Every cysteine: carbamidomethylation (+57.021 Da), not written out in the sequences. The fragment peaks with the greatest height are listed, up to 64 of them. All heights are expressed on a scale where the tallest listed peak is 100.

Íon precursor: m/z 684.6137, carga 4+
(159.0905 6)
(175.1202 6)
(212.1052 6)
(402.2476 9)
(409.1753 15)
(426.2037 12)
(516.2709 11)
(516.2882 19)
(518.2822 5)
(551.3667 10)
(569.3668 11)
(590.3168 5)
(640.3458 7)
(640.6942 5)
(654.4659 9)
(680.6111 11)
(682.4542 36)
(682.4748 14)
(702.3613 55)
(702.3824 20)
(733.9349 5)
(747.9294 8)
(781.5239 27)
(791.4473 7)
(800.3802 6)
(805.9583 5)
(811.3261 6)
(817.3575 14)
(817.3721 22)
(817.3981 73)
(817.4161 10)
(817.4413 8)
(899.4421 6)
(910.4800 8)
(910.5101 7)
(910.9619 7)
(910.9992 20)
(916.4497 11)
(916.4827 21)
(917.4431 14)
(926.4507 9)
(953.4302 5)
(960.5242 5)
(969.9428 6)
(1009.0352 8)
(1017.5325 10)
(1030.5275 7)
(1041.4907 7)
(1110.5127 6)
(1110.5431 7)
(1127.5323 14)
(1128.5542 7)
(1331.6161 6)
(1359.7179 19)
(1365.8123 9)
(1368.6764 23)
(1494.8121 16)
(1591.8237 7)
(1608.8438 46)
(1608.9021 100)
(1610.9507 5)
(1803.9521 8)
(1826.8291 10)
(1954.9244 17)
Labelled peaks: y(1) +R at 175.1202, y(3) +QV at 402.2476, y(4) +N at 516.2882, y(5) +W at 702.3613, y(6) +D at 817.3981, y(7) +V at 916.4497, y(15) at 1826.8291, y(16) +Q at 1954.9244, y(19)++ +SLV at 1127.5323, b(5) at 569.3668, b(6) +L at 682.4542, b(7) +V at 781.5239, b(12) at 1365.8123, b(13) +E at 1494.8121, b(13)++ at 747.9294, b(14) +N at 1608.9021, b(16)++ +PN at 910.4800, b(17)+++ +V at 640.3458, b(18)++ +D at 1017.5325, y(6)-NH3 at 800.3802, y(7)-NH3 at 899.4421, y(9)-NH3 at 1110.5431, b(5)-H2O at 551.3667, b(14)-NH3 at 1591.8237, b(18)-NH3++ at 1009.0352, a(6) at 654.4659, imm(W) at 159.0905
Candidate sequences:
1) RILVSLVQANRDENPNVDWNQVR (99%)
Modifications: none
Molecular formula: C117H191N39O37
Calculated mass: 2734.4263 Da
Precursor mass error: -0.2 ppm
Intensity explained: 55%
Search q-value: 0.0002
Organism: Fasciola hepatica
Order not shown by the fragments: R1-V4, A9-D12, P15-N16, Q21-V22

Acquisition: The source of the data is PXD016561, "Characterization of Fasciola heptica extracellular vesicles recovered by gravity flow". The material is from Fasciola hepatica. Sample details: material: extracellular vesicles from excretory-secretory products; time: adult stage, 5 h culture; extract: gravity flow dialysis isolation. Enzyme: trypsin.